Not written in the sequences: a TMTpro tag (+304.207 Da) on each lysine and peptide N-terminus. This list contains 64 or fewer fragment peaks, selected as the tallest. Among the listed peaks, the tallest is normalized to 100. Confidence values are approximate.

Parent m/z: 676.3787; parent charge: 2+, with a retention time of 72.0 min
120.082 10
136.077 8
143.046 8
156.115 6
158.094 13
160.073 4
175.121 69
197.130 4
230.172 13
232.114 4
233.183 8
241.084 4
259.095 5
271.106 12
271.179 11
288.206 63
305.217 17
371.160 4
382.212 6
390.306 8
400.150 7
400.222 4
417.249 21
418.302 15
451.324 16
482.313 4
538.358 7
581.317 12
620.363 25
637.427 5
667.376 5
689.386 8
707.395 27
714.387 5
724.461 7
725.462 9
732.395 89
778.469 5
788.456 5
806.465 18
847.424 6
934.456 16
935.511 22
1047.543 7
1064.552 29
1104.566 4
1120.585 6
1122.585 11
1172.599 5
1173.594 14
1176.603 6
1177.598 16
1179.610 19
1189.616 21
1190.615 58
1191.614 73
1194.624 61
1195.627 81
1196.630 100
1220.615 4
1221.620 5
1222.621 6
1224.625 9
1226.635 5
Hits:
1. LSDSVEELR | confident, 99%
Monoisotopic mass: 1350.7315 Da
Matched intensity: 42%
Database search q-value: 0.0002
Species: Mus musculus
Observed mass: 1350.743 Da
Order not shown by the fragments: none
Fragment matches: y1-NH3 at 158.094; y1 at 175.121; y2-NH3 at 271.179; y2 at 288.206; cleaved tag at 305.217; a1 at 390.306; y3-NH3 at 400.222; y3 at 417.249; b1 at 418.302; b3 at 620.363; precursor-H2O 2+ at 667.376; b4-H2O at 689.386; b4 at 707.395; y6-H2O at 714.387; y6 at 732.395; a5 at 778.469; b5-H2O at 788.456; b5 at 806.465; y7 at 847.424; y8 at 934.456; b6 at 935.511; b7 at 1064.552

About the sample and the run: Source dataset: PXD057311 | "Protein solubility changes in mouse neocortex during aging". Sample organism: Mus musculus. Recorded for this sample: run type: fraction series; material: neocortex; fraction: basic pH fraction 42. Protein cleavage by trypsin. MS instrument: Orbitrap Exploris 480 | fragmentation: HCD.